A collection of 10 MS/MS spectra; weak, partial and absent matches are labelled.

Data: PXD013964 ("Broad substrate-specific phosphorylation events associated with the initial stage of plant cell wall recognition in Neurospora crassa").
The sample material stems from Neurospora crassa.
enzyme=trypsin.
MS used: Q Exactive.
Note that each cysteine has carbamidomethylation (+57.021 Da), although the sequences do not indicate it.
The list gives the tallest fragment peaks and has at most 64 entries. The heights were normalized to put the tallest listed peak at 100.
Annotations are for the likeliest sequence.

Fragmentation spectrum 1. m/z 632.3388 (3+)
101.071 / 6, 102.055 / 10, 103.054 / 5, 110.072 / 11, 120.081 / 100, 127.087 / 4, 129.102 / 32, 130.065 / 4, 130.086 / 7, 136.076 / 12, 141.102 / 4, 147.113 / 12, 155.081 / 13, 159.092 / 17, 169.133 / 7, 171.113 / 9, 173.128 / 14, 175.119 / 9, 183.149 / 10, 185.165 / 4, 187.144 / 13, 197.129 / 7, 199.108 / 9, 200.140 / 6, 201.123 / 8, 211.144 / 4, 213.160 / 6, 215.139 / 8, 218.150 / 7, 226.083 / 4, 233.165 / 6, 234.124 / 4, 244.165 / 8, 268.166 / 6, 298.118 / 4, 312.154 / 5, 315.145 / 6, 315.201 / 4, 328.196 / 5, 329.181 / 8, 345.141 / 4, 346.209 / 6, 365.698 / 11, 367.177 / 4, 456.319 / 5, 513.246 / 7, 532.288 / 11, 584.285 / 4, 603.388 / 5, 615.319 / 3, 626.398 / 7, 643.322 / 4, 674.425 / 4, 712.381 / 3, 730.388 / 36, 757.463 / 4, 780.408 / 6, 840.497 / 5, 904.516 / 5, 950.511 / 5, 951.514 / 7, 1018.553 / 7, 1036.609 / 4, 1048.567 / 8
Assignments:
- 120.08: immonium F
- 730.39: y6+
- 129.10: y1-H2O+
- 159.09: immonium W
- 187.14: int(LT-CO)
- 147.11: y1+
- 532.29: y4+
- 365.70: y6++
- 102.06: immonium E
- 171.11: int(PT-CO)
- 199.11: int(PT)
- 201.12: y2-NH3+
- 329.18: y3-NH3+
- 215.14: int(LT)
- 197.13: int(LT-H2O)
- 513.25: int(PTWQ)
- 130.09: y1-NH3+
- 218.15: y2+
- 1018.55: b9+
- 200.14: y2-H2O+
- 346.21: y3+
- 101.07: immonium Q
- 315.15: int(WQ)
- 328.20: y3-H2O+
- 456.32: b4+
- 603.39: b5+
- 904.52: b8+
- 674.43: b6+
- 584.29: int(PTWQA)
- 757.46: b7-H2O+
- 345.14: int(TEN)
- 712.38: y6-H2O+
Shortlist:
#1 KLTIFATENFPTWQAK	very strong, 99%
Intensity explained: 66% | Precursor neutral mass: 1893.995 Da

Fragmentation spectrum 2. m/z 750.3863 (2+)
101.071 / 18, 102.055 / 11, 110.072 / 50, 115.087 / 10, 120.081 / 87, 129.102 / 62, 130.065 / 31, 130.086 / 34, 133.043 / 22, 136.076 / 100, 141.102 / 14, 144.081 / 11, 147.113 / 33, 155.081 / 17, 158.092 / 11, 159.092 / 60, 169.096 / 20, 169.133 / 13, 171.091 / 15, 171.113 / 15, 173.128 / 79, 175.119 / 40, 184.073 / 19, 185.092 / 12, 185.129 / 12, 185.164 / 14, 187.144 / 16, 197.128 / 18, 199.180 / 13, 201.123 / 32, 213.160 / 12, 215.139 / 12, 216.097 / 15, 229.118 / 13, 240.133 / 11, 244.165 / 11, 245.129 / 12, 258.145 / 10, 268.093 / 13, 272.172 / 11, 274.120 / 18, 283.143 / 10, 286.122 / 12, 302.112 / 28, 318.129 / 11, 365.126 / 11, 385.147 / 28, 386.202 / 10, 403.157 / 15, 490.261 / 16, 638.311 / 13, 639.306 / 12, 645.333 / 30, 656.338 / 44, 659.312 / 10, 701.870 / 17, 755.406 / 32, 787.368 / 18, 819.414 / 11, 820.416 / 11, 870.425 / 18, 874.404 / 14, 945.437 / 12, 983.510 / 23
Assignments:
- 159.09: immonium W
- 656.34: y6+
- 175.12: y1+
- 755.41: y7+
- 385.15: b3-H2O+
- 302.11: b2+
- 983.51: y9+
- 274.12: a2+
- 870.43: y8+
- 403.16: b3+
- 638.31: y6-H2O+
- 639.31: y6-NH3+
- 158.09: y1-NH3+
- 102.06: immonium E
Shortlist:
#1 DWTIIDVPPGTER isolated at M+1	strong, 90%
Intensity explained: 25% | Precursor neutral mass: 1498.758 Da (M+1 peak)

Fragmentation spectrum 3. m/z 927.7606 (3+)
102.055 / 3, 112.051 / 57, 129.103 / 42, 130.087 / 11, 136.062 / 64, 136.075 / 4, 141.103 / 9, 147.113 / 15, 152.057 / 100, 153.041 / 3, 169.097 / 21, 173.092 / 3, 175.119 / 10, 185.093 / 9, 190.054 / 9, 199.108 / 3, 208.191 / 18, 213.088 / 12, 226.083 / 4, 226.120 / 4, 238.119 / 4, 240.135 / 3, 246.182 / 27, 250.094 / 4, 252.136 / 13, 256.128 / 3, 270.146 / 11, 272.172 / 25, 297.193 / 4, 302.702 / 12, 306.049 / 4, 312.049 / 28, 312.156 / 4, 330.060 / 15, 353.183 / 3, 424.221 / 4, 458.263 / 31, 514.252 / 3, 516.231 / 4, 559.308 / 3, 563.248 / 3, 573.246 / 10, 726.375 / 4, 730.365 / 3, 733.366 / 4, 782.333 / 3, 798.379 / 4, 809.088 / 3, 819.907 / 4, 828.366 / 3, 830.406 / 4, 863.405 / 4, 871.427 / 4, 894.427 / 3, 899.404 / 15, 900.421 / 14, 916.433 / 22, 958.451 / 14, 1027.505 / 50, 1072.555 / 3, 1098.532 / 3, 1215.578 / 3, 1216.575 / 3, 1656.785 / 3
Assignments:
- 1027.51: b9+
- 129.10: y1-H2O+
- 458.26: y4+
- 246.18: y2+
- 899.40: b8+
- 147.11: y1+
- 252.14: int(PAT-H2O)
- 270.15: int(PAT)
- 130.09: y1-NH3+
- 573.25: b4+
- 297.19: int(AKP)
- 819.91: b16-H3PO4++
- 238.12: int(PAS-H2O)
- 312.16: int(PDV)
- 733.37: y7+
- 828.37: b7+
- 102.06: immonium E
- 514.25: b9++
- 1216.58: y12-H3PO4+ iso1
- 256.13: int(PAS)
- 1215.58: y12-H3PO4+
- 559.31: y5+
Shortlist:
#1 [Acetyl]-MENRPASAKPATTAST[Phospho]PSQSSTPDVK	very weak, 35%
#2 [Acetyl]-MENRPASAKPATTASTPS[Phospho]QSSTPDVK	very weak, 25%
#3 [Acetyl]-MENRPASAKPATTAS[Phospho]TPSQSSTPDVK	very weak, 10%
Positional isomers that this scan does not fully resolve.
Precursor neutral mass: 2780.260 Da

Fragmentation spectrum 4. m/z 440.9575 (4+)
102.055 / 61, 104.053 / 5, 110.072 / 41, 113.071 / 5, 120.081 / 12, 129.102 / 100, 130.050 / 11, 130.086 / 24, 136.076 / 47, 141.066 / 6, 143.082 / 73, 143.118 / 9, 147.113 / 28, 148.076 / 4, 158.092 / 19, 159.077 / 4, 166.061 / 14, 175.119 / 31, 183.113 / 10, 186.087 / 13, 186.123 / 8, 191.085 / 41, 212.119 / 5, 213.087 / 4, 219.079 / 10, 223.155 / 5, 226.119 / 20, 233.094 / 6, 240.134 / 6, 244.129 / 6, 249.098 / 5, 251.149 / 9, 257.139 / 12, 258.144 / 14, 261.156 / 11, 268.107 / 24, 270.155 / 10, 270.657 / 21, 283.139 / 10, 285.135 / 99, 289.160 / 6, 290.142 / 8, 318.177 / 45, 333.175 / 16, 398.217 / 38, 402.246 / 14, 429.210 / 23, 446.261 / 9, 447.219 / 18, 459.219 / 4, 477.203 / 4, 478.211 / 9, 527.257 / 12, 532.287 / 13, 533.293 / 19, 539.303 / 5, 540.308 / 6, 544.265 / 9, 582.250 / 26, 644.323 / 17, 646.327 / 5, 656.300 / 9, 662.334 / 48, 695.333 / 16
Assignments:
- 129.10: y1-H2O+
- 285.14: b2+
- 102.06: immonium E
- 318.18: y3+
- 110.07: immonium H
- 398.22: b3+
- 147.11: y1+
- 130.09: y1-NH3+
- 429.21: y4-H2O+
- 447.22: y4+
- 120.08: immonium F
- 527.26: b4+
- 257.14: a2+
- 261.16: y2+
- 656.30: b5+
- 244.13: y2-NH3+
Shortlist:
#1 FHIEEEGKGTDAEGNK	very strong, 99%
Intensity explained: 44% | Precursor neutral mass: 1759.801 Da

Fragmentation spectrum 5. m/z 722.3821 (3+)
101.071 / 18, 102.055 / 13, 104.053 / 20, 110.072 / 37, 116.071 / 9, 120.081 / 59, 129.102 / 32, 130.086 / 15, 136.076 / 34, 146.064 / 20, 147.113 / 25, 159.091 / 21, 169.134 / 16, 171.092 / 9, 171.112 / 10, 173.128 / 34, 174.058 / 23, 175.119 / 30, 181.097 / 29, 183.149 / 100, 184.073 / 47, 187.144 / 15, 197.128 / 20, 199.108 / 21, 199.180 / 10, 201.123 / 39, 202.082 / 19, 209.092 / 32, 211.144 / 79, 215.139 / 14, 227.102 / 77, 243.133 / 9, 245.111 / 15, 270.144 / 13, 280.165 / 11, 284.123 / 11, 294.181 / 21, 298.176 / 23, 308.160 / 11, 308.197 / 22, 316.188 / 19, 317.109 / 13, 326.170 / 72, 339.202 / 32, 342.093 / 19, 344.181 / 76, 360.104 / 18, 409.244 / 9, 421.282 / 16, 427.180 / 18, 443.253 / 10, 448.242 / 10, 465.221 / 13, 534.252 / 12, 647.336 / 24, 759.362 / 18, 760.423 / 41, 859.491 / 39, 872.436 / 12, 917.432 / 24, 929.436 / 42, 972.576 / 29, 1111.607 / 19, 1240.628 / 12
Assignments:
- 110.07: immonium H
- 129.10: y1-H2O+
- 147.11: y1+
- 174.06: b1+
- 146.06: a1+
- 104.05: immonium M
- 1111.61: y10+
- 101.07: immonium Q
- 130.09: y1-NH3+
- 102.06: immonium E
Shortlist:
#1 [Acetyl]-MNSDIPIQIAETIQTAHIK	weak, 60%
Precursor neutral mass: 2164.124 Da

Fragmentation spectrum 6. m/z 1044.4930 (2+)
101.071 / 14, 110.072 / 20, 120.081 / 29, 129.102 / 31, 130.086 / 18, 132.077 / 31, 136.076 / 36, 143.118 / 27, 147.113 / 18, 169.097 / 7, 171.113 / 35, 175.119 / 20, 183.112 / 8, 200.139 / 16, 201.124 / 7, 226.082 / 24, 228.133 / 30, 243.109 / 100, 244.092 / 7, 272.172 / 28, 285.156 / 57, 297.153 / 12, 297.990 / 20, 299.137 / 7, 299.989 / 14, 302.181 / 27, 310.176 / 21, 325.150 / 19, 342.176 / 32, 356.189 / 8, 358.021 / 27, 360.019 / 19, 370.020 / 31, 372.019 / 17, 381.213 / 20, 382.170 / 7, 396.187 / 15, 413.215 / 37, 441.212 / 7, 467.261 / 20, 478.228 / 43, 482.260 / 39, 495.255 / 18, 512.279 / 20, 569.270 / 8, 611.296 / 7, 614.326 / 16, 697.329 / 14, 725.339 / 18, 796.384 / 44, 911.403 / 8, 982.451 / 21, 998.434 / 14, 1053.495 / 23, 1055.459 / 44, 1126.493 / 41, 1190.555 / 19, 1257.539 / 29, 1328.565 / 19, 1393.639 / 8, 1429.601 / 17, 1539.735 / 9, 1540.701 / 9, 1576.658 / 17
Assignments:
- 243.11: int(NQ)
- 285.16: b3+
- 796.38: y7+
- 1055.46: y10+
- 1126.49: y11+
- 482.26: y4+
- 413.22: b4+
- 136.08: immonium Y
- 171.11: b2+
- 342.18: int(NQV)
- 129.10: y1-H2O+
- 228.13: int(LN)
- 120.08: immonium F
- 1257.54: y12+
- 143.12: a2+
- 226.08: int(NE-H2O)
- 310.18: y2+
- 381.21: y3+
- 512.28: b5+
- 1328.57: y13+
- 495.26: b5-NH3+
- 130.09: y1-NH3+
- 725.34: y6+
- 147.11: y1+
- 1429.60: y14+
- 200.14: int(LN-CO)
- 396.19: b4-NH3+
- 101.07: immonium Q
- 998.43: y9+
- 911.40: y8+
- 356.19: int(LNQ)
- 611.30: y5+
- 244.09: int(NE)
Shortlist:
#1 GLNQVFTAMAGSDANETAYK	very strong, 99%
Intensity explained: 63% | Precursor neutral mass: 2086.971 Da

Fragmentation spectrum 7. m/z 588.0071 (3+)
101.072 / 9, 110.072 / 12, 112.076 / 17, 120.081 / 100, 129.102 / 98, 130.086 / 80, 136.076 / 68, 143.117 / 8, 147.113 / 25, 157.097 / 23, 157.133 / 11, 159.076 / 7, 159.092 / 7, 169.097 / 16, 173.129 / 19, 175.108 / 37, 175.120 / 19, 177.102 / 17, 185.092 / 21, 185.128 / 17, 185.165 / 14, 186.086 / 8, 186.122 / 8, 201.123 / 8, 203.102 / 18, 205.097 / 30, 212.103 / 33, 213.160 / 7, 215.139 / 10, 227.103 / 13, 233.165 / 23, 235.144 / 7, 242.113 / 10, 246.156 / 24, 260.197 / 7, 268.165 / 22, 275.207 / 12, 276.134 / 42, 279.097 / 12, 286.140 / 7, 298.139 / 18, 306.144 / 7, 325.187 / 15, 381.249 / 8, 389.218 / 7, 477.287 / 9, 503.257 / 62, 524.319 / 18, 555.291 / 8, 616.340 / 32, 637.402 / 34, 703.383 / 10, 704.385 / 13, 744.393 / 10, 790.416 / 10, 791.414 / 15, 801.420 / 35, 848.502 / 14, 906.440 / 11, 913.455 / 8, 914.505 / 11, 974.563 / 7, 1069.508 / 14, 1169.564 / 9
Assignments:
- 120.08: b3-H2O++
- 503.26: y5+
- 801.42: y8+
- 637.40: b7+
- 616.34: y6+
- 246.16: y2+
- 268.17: int(PAV)
- 175.12: y1+
- 524.32: b6+
- 169.10: b4-NH3++
- 325.19: int(LPN)
- 848.50: b9+
- 914.51: y9+
- 744.39: y7+
- 101.07: a2+
- 381.25: int(PAVL)
Shortlist:
#1 AGKPAVLPNLGQIGAEAR	very strong, 99%
Intensity explained: 33% | Precursor neutral mass: 1760.999 Da

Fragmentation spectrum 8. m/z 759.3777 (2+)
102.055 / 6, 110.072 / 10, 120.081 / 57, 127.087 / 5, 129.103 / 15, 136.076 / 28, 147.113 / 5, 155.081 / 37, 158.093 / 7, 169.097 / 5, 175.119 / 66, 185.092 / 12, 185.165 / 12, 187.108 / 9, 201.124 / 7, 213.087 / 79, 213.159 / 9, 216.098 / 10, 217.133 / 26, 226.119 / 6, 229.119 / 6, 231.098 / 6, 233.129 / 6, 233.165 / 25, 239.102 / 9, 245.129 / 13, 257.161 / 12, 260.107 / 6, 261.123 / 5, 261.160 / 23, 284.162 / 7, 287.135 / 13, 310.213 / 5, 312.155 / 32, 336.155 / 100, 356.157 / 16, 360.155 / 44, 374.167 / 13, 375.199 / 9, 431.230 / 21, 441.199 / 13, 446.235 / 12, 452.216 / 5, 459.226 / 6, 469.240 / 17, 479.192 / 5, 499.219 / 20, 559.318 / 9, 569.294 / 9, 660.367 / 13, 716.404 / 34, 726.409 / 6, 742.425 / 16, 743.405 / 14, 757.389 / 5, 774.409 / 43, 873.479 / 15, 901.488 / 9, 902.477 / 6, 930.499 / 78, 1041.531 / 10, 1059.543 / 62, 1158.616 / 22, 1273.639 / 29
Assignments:
- 213.09: int(PD)
- 930.50: y9+
- 175.12: y1+
- 1059.54: y10+
- 120.08: immonium F
- 360.16: b3+
- 774.41: y7+
- 312.16: int(PDV)
- 1273.64: y12+
- 217.13: a2+
- 1158.62: y11+
- 431.23: a4+
- 873.48: y8+
- 287.14: y2-NH3+
- 441.20: int(PDVE)
- 245.13: b2+
- 660.37: y6+
- 446.24: y4+
- 185.09: int(PD-CO)
- 1041.53: y10-H2O+
- 216.10: int(NT)
- 375.20: y3+
- 559.32: y5+
- 158.09: y1-NH3+
- 201.12: int(VE-CO)
- 229.12: int(VE)
- 459.23: b4+
- 102.06: immonium E
- 757.39: y7-NH3+
Shortlist:
#1 FPDVEGVNTLAAER	strong, 90%
Intensity explained: 59% | Precursor neutral mass: 1516.741 Da

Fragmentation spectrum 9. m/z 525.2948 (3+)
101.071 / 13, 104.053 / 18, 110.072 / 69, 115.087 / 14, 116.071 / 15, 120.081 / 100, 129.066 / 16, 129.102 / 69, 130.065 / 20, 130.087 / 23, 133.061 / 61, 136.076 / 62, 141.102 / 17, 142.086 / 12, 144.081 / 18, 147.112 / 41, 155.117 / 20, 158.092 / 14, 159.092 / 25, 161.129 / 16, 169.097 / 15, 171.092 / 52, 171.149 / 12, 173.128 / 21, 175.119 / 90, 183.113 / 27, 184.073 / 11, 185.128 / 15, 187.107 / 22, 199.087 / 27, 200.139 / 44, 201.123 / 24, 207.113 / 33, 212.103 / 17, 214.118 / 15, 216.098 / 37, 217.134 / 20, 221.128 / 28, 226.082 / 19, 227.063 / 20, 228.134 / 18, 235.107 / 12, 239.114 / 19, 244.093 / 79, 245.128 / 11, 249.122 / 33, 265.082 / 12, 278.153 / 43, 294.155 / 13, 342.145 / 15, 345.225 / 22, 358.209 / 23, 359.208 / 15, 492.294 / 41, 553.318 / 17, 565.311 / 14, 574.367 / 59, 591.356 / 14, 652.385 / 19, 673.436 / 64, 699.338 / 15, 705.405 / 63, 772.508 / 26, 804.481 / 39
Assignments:
- 120.08: immonium F
- 175.12: y1+
- 673.44: y6+
- 574.37: y5+
- 200.14: y3-NH3++
- 772.51: y7+
- 212.10: b2+
- 158.09: y1-NH3+
Shortlist:
#1 NPSFAADVVVGTLKR	strong, 90%
Intensity explained: 22% | Precursor neutral mass: 1572.863 Da

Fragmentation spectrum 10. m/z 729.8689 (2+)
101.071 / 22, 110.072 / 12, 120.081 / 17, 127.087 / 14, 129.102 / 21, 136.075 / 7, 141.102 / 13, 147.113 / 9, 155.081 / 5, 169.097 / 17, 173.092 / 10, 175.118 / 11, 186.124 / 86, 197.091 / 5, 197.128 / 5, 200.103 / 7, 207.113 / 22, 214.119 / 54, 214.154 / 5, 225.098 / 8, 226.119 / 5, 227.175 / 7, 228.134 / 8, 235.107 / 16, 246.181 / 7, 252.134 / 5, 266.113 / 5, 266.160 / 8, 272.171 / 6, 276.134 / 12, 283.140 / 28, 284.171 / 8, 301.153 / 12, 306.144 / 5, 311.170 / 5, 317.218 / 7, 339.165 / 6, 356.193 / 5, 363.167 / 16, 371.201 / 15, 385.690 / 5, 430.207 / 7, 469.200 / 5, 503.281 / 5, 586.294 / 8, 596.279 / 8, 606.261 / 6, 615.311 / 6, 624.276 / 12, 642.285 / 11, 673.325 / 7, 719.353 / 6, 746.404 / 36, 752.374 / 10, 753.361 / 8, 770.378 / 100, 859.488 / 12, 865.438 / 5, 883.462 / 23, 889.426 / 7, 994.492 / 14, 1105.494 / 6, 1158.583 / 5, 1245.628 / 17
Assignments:
- 770.38: y7+
- 186.12: a2+
- 214.12: b2+
- 283.14: b3-H2O+
- 883.46: y8+
- 101.07: immonium Q
- 207.11: int(SF-CO)
- 129.10: y1-H2O+
- 120.08: immonium F
- 1245.63: y11+
- 363.17: int(SFQ)
- 235.11: int(SF)
- 371.20: y3+
- 994.49: y9-NH3+
- 276.13: int(FQ)
- 301.15: b3+
- 624.28: int(PSSQSH)
- 110.07: immonium H
- 752.37: y7-H2O+
- 147.11: y1+
- 284.17: y2+
- 586.29: y5+
- 266.16: y2-H2O+
- 225.10: int(SH)
- 753.36: y7-NH3+
- 673.33: y6+
- 430.21: b4-H2O+
- 197.09: b2-NH3+
- 1158.58: y10+
- 865.44: y8-H2O+
- 385.69: y7++
Shortlist:
#1 NVSFQLPSSQSHK	very strong, 99%
Intensity explained: 68% | Precursor neutral mass: 1457.723 Da